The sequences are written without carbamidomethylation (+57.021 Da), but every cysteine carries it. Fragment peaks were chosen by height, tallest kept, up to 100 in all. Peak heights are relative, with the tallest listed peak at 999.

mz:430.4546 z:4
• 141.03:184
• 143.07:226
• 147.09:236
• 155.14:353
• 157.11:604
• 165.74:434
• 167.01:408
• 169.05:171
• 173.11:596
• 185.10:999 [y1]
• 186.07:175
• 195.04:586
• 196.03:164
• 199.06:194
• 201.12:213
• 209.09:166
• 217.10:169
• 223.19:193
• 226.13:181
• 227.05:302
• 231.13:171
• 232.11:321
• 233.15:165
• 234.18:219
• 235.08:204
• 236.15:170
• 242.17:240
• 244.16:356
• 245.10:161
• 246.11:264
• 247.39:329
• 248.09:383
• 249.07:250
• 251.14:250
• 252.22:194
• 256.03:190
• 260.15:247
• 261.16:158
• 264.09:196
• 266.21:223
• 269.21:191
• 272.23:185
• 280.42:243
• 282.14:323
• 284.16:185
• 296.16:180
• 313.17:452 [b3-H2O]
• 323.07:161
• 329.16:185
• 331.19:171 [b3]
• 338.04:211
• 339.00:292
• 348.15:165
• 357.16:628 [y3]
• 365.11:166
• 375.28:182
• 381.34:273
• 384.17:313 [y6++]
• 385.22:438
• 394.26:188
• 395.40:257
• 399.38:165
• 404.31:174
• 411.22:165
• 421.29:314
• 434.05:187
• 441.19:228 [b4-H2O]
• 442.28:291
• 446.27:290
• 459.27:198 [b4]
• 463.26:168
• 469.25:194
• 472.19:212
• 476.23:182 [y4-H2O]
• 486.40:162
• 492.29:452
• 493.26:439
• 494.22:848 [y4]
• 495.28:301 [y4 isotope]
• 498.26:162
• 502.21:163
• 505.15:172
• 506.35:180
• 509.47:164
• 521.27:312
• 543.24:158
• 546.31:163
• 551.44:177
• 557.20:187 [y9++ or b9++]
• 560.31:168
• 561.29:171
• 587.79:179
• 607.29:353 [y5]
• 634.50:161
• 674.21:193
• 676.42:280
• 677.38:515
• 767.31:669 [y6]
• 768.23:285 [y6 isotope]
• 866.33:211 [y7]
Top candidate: K[+8.0142]GHQFSCVCLHGDR[+10.0083] (firm)
Modifications: a heavy SILAC label on K1 and a heavy SILAC label on R14 | Error: -0.2 ppm | Intensity explained: 23% | Bonds covered: 8 of 13

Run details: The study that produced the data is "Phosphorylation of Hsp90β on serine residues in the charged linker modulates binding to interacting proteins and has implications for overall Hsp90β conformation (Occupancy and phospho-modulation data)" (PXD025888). Sampled organism(s): Homo sapiens. Which instrument? Orbitrap Fusion. Expect fragment mass errors of up to 0.5 m/z.